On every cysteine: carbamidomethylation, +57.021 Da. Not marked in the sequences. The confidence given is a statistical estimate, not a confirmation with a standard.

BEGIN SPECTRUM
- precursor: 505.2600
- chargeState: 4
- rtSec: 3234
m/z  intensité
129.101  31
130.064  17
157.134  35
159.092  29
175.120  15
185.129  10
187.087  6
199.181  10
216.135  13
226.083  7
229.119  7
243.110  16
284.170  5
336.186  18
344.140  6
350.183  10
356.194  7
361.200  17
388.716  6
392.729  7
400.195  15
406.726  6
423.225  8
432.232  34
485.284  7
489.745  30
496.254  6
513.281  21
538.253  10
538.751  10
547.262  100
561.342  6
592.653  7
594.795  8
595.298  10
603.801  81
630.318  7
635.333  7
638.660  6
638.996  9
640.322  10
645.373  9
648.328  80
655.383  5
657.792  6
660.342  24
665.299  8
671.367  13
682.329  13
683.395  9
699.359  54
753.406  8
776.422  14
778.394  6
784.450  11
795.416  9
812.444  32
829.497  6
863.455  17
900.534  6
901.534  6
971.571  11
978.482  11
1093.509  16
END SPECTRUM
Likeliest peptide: NERLWLLDDSKTWWR
Estimated confidence: 90%
Modifications: none; Precursor mass error: -3.0 ppm; Bond coverage: 12 of 14; Protein: Cytoplasmic protein NCK2 (NCK2, O43639); Precursor neutral mass: 2017.011 Da; Residues whose order the peaks leave open: E2-R3, T12-W13
Fragment ions: {"159.09": "imm W", "175.12": "y1", "216.14": "internal SK", "226.08": "b2-H2O", "229.12": "internal LD", "350.18": "b5++", "361.20": "y2", "388.72": "y5++", "400.20": "b3", "406.73": "b6++", "423.23": "y6-H2O++", "432.23": "y6++", "485.28": "a4", "489.75": "y7++", "496.25": "b4-NH3", "513.28": "b4", "538.25": "y8-H2O++", "538.75": "y8-H2O++ isotope", "547.26": "y8++", "594.80": "y9-H2O++", "595.30": "y9-H2O++ isotope", "603.80": "y9++", "630.32": "y4-H2O", "635.33": "y14+++", "648.33": "y4", "660.34": "y10++", "671.37": "a5", "682.33": "b5-NH3", "699.36": "b5", "776.42": "y5", "784.45": "a6", "795.42": "b6-NH3", "812.44": "b6", "863.46": "y6", "978.48": "y7", "1093.51": "y8"}
Another precursor seems to contribute: AINQIAAALFTIHK [z=3] - b2 185.13, y5 645.37, y7 829.50, y8 900.53, y9 971.57

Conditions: Biological source: Homo sapiens. Protein digestion was performed with trypsin. Fragmentation | HCD.